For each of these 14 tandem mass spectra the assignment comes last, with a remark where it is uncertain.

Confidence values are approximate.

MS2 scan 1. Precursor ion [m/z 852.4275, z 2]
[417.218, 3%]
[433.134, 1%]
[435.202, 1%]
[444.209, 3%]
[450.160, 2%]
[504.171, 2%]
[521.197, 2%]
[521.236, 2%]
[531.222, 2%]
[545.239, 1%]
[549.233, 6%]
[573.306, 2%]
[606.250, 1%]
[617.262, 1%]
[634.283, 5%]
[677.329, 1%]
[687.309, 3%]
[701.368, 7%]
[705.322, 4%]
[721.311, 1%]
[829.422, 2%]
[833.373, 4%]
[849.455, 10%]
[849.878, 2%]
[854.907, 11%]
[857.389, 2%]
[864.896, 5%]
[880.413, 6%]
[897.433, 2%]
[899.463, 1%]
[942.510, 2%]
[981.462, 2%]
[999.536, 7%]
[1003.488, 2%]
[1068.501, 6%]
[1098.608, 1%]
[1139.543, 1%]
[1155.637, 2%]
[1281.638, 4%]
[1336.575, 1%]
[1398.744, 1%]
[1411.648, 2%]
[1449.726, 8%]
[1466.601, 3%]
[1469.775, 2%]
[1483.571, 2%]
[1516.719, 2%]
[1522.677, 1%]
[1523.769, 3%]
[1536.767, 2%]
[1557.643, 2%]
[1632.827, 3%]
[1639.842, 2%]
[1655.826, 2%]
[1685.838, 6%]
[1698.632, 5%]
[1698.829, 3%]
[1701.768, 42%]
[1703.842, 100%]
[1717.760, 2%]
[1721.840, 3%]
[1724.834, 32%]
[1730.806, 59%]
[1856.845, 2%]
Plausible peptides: {"SM(+15.99)ASGVGVGAGLGGGLNQR": "90%"}
Fragment matches: 417.218 y3, 450.160 b5, 521.236 a6, 531.222 b6-H2O, 549.233 b6, 606.250 b7, 677.329 a8, 687.309 b8-H2O, 701.368 y7, 705.322 b8, 833.373 b10, 942.510 y10, 999.536 y11, 1003.488 b12, 1098.608 y12, 1155.637 y13, 1398.744 y16, 1469.775 y17, 1703.842 parent

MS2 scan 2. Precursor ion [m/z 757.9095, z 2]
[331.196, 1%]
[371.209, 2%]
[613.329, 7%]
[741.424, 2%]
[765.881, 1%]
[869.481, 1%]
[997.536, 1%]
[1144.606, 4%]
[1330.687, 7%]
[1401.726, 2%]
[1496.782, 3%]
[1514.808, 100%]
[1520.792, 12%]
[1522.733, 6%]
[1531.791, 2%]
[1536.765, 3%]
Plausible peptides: {"LAWFQQKPGQSPK": "75%"}
Fragment matches: 331.196 y3, 371.209 b3, 613.329 y6, 741.424 y7, 869.481 y8, 997.536 y9, 1144.606 y10, 1330.687 y11, 1401.726 y12, 1514.808 parent

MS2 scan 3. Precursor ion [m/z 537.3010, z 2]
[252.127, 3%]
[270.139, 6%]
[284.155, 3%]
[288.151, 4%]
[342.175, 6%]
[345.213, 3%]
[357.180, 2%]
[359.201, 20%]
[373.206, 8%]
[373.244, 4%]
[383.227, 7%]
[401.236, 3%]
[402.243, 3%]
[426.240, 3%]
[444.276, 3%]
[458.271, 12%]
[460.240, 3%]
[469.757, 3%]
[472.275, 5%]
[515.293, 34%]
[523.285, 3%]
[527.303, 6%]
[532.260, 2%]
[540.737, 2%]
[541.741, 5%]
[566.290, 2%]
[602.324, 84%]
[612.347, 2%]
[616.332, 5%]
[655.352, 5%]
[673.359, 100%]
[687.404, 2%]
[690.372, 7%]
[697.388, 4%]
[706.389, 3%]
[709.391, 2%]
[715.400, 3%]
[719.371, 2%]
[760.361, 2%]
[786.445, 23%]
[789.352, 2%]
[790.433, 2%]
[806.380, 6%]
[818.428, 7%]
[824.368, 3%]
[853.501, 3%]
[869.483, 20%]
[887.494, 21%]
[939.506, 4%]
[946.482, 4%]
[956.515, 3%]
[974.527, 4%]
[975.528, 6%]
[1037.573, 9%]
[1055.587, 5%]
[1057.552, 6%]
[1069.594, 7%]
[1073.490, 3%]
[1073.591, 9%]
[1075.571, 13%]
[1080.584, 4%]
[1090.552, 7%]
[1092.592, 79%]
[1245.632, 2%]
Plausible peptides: {"ASTLVSGVPSR": "75%"}
Fragment matches: 342.175 y3-NH3, 345.213 a4, 359.201 y3, 373.206 b4, 401.236 int. STLV, 458.271 y4, 472.275 b5, 515.293 y5, 602.324 y6, 616.332 b7, 687.404 a8, 697.388 b8-H2O, 715.400 b8, 1073.591 parent

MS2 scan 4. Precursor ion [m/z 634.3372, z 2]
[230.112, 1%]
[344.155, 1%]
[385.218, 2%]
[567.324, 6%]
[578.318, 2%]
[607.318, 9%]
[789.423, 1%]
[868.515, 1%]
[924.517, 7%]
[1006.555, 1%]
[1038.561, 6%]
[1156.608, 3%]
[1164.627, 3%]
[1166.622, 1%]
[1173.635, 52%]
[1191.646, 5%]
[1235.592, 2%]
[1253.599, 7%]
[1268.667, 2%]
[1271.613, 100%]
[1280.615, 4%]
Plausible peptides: {"TQNPYVAALYK": "75%"}
Fragment matches: 230.112 b2, 344.155 b3, 924.517 y8, 1038.561 y9, 1166.622 y10

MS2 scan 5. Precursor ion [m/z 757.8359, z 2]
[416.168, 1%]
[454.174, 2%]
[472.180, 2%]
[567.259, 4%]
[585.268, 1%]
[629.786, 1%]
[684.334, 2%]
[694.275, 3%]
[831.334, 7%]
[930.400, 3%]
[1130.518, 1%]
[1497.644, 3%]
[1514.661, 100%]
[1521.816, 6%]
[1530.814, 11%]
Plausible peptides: {"C(+57.02)IQ(-17.03)SLVHAC(+57.02)QC(+57.02)R": "35%"}
Fragment matches: 416.168 y6^2+, 454.174 b4-H2O, 472.180 b4, 567.259 b5-H2O, 585.268 b5, 684.334 b6, 694.275 y5, 831.334 y6, 930.400 y7, 1130.518 y9, 1514.661 parent

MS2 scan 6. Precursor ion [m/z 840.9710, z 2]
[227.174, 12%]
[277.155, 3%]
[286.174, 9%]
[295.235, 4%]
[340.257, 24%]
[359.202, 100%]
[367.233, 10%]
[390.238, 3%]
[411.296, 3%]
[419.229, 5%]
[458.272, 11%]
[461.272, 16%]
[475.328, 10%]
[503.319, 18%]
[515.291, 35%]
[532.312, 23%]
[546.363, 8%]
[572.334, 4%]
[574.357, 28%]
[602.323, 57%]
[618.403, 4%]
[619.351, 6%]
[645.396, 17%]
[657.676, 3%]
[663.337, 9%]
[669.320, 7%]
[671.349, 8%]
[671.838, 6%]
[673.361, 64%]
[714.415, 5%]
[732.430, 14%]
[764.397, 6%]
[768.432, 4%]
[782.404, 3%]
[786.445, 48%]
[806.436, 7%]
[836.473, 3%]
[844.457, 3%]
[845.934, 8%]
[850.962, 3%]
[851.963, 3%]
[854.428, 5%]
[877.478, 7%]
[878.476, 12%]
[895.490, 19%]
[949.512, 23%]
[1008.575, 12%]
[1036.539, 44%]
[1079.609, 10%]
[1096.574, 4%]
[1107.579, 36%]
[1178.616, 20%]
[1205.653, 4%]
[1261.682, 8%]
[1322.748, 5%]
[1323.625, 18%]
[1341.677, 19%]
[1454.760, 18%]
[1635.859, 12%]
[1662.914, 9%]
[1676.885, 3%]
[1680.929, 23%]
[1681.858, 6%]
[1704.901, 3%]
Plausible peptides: {"LLIYAASYLASGVPSR": "75%"}
Fragment matches: 227.174 b2, 277.155 int. IY, 340.257 b3, 359.202 y3, 390.238 int. LIY, 419.229 int. IYAA, 458.272 y4, 461.272 int. LIYA, 475.328 a4, 503.319 b4, 515.291 y5, 546.363 a5, 574.357 b5, 602.323 y6, 645.396 b6, 671.349 y13^2+, 673.361 y7, 714.415 b7-H2O, 732.430 b7, 768.432 y8-H2O, 786.445 y8, 877.478 b8-H2O, 895.490 b8, 949.512 y9, 1008.575 b9, 1036.539 y10, 1079.609 b10, 1107.579 y11, 1178.616 y12, 1205.653 b12-H2O, 1322.748 b13, 1341.677 y13, 1454.760 y14, 1680.929 parent

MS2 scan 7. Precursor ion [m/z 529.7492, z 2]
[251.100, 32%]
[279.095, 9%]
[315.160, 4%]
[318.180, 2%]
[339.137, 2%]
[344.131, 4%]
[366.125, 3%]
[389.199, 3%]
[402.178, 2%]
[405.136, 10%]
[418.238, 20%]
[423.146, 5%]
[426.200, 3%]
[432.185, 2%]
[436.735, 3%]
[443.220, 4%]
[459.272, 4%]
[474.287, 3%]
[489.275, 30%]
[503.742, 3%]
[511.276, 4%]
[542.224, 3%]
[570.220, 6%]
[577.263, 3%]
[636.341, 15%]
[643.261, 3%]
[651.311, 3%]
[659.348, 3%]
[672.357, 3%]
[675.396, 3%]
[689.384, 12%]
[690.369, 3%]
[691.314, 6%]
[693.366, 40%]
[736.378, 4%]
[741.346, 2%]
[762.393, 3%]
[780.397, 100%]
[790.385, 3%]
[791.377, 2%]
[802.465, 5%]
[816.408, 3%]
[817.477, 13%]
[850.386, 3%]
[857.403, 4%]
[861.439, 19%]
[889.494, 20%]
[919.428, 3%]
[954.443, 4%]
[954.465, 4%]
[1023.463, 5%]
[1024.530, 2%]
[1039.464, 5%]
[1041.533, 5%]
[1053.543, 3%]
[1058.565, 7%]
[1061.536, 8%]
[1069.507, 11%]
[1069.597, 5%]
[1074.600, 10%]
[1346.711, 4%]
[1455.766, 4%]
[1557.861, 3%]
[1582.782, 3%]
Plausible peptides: {"DYSGFAGVSR": "99%"}
Fragment matches: 251.100 a2, 279.095 b2, 366.125 b3, 405.136 b4-H2O, 418.238 y4, 423.146 b4, 489.275 y5, 542.224 a5, 570.220 b5, 636.341 y6, 693.366 y7, 762.393 y8-H2O, 780.397 y8

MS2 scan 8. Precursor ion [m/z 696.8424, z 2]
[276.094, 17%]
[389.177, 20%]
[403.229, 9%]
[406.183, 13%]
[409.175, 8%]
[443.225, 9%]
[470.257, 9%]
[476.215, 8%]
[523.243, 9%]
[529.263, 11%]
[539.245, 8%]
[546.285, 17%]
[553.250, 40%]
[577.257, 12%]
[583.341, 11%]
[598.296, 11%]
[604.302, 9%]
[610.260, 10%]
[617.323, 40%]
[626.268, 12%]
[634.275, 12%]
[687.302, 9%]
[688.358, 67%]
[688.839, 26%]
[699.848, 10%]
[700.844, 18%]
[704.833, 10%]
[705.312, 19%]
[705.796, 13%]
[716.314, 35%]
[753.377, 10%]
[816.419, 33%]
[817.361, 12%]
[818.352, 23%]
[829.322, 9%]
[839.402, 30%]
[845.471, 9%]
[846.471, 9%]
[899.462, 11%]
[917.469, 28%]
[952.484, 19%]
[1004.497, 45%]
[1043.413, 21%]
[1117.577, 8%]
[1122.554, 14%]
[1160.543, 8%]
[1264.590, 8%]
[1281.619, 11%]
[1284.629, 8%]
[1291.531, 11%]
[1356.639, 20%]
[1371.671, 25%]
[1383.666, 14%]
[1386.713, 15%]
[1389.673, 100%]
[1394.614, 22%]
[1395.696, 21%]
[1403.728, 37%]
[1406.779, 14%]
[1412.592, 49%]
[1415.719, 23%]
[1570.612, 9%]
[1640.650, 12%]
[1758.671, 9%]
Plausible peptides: {"GW(+31.99)LSTQAAELER": "90%"}
Fragment matches: 276.094 b2, 389.177 b3, 476.215 b4, 529.263 y4-NH3, 546.285 y4, 577.257 b5, 617.323 y5, 687.302 b6-H2O, 688.358 y6, 705.312 b6, 816.419 y7, 899.462 y8-H2O, 917.469 y8, 1004.497 y9, 1117.577 y10

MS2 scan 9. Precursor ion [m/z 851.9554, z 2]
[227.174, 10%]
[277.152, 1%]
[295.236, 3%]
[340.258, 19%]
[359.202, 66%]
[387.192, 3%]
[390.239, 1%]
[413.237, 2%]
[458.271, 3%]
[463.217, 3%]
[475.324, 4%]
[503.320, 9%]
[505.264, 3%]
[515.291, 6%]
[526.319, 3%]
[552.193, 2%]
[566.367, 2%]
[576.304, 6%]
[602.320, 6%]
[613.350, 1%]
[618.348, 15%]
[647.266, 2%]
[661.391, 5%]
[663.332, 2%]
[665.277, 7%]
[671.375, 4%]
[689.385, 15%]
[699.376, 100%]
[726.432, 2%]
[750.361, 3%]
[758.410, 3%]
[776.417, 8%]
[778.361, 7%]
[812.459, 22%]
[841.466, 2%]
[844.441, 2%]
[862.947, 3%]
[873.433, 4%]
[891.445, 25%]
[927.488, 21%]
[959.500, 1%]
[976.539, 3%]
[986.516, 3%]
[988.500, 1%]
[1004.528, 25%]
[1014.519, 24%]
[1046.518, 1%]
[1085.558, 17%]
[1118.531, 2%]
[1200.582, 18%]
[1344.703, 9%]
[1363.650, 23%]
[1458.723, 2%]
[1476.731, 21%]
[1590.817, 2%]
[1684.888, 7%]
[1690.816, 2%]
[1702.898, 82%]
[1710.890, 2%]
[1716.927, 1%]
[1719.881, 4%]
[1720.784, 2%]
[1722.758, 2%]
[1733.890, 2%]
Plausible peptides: {"LLIYST(-18.01)SNLNSGVPSR": "20%", "LLIYS(-18.01)TSNLNSGVPSR": "10%", "LLIYSTS(-18.01)NLNSGVPSR": "10%"}
Fragment matches (top candidate): 227.174 b2, 340.258 b3, 359.202 y3, 390.239 int. LIY, 458.271 y4, 475.324 a4, 503.320 b4, 515.291 y5, 602.320 y6, 1200.582 y12, 1344.703 b13, 1363.650 y13, 1458.723 y14-H2O, 1476.731 y14, 1702.898 parent

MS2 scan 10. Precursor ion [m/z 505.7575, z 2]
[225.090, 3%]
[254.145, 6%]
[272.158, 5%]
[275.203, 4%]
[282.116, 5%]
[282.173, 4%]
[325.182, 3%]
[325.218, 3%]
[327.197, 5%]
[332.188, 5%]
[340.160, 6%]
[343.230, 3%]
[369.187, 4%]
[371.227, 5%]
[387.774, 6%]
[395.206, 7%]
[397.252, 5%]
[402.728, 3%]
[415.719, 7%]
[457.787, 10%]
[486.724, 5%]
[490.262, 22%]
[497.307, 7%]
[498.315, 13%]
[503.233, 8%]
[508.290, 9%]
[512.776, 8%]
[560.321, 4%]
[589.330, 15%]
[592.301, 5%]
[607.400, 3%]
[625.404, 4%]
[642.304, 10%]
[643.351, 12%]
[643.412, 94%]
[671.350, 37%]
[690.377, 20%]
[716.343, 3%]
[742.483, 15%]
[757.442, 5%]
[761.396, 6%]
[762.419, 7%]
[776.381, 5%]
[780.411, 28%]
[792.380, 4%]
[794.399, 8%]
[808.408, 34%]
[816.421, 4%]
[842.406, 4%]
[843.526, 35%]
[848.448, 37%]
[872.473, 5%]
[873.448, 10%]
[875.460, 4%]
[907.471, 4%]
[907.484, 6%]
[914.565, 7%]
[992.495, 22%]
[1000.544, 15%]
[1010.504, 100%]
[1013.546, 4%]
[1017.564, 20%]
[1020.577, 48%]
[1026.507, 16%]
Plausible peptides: {"HGSIIYHPS": "85%"}
Fragment matches: 282.116 b3, 340.160 y3, 395.206 b4, 503.233 y4, 508.290 b5, 643.351 a6, 671.350 b6, 780.411 a7, 808.408 b7, 816.421 y7, 873.448 y8, 1010.504 parent

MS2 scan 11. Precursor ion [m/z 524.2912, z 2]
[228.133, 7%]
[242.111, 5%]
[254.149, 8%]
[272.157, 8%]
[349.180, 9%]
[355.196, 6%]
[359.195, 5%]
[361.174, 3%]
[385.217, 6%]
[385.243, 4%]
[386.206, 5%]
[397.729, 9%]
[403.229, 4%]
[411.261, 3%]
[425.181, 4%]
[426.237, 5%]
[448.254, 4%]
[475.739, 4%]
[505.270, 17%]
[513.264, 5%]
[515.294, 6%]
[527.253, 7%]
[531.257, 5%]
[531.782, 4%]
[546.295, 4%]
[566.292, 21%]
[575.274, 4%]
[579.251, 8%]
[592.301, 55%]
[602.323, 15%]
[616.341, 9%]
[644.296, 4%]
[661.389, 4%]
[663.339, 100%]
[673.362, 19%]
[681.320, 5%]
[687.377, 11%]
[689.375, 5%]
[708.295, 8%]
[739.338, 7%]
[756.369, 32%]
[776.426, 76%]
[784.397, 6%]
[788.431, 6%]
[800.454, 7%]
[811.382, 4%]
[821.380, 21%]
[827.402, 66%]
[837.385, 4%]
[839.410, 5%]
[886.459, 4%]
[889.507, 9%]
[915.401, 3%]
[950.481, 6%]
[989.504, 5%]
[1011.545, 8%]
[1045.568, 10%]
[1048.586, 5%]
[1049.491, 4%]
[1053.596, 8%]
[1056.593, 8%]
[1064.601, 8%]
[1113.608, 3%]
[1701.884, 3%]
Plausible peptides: {"ASLLASGVSSR": "75%"}
Fragment matches: 254.149 b3-H2O, 272.157 b3, 349.180 y3, 385.243 b4, 448.254 y4, 505.270 y5, 575.274 y6-NH3, 592.301 y6, 663.339 y7, 776.426 y8, 889.507 y9

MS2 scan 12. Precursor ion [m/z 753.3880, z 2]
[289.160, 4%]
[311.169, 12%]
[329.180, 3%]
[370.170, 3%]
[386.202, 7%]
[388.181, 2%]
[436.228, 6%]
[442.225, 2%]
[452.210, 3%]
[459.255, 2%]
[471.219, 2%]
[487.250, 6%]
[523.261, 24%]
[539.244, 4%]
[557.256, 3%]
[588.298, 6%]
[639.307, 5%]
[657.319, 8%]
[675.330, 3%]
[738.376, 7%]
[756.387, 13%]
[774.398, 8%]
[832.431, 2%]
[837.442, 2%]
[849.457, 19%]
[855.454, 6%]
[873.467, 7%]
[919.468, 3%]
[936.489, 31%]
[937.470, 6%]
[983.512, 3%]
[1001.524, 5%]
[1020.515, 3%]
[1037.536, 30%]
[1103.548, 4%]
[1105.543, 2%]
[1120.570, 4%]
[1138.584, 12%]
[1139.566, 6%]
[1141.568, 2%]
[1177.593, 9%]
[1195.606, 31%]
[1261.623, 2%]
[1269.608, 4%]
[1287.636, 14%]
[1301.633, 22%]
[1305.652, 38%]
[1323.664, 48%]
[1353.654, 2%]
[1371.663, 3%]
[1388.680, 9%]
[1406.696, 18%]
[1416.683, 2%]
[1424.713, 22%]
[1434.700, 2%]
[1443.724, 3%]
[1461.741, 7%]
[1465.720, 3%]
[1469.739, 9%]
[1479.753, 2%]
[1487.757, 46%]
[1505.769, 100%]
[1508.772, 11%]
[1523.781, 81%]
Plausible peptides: unassigned

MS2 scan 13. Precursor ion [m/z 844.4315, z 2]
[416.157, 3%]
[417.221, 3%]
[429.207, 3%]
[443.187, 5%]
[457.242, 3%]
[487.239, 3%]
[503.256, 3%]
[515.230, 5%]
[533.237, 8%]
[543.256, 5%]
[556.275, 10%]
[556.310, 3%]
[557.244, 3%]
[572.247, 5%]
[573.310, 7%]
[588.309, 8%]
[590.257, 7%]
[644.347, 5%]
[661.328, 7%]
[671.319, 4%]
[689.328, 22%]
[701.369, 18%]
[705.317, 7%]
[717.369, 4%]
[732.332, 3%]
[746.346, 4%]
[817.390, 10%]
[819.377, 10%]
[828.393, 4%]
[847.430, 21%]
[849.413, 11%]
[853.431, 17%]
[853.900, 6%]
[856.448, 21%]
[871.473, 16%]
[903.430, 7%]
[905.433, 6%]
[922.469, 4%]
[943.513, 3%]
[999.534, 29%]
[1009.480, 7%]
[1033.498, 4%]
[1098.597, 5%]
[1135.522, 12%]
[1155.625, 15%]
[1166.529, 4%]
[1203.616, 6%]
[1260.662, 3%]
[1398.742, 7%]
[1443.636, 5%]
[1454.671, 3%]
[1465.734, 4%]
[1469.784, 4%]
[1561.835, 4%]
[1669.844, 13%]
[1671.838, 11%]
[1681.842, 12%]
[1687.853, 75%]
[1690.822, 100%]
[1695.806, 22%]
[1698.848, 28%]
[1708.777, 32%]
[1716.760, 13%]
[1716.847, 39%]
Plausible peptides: {"SMASGVGVGAGLGGGLNQR": "99%"}
Fragment matches: 416.157 b5-H2O, 417.221 y3, 515.230 b6-H2O, 533.237 b6, 572.247 b7-H2O, 590.257 b7, 644.347 y6, 671.319 b8-H2O, 689.328 b8, 701.369 y7, 746.346 b9, 817.390 b10, 871.473 y9, 999.534 y11, 1098.597 y12, 1155.625 y13, 1398.742 y16, 1469.784 y17, 1687.853 parent

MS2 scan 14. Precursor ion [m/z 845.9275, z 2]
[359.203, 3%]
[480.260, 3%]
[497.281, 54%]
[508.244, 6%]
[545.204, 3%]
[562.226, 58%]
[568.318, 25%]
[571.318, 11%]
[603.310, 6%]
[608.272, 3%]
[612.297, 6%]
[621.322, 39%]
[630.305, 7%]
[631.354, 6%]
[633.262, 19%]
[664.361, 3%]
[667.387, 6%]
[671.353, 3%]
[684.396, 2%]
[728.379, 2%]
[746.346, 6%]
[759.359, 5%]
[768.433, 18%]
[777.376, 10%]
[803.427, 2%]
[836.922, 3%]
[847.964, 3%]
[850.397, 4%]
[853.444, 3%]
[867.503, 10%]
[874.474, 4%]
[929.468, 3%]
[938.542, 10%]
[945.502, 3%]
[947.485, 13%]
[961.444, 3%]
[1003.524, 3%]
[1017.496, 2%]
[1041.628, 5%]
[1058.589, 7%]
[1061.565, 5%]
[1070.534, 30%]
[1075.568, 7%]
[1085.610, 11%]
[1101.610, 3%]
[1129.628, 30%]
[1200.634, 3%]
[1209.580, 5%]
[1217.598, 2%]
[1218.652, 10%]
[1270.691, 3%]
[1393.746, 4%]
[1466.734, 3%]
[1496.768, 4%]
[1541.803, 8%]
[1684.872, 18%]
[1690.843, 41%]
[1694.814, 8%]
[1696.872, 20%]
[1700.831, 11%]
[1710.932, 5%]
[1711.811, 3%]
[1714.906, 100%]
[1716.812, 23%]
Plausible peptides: {"DKYTLPGGLLAPGGNSM": "90%"}
Fragment matches: 508.244 b4, 545.204 y6-NH3, 562.226 y6, 603.310 b5-H2O, 621.322 b5, 633.262 y7, 746.346 y8, 836.922 parent-H2O^2+, 945.502 b9, 1058.589 b10, 1070.534 y12, 1129.628 b11, 1541.803 b16, 1690.843 parent

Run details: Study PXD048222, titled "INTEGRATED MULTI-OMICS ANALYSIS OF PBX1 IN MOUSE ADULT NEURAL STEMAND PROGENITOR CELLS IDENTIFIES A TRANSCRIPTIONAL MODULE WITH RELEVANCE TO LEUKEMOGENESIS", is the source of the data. In terms of species, the sample is from Mus musculus. Proteolysis: trypsin. Data acquired on timsTOF Pro 2. Multiply charged fragments may be listed at their singly charged m/z, since the data were charge-deconvoluted.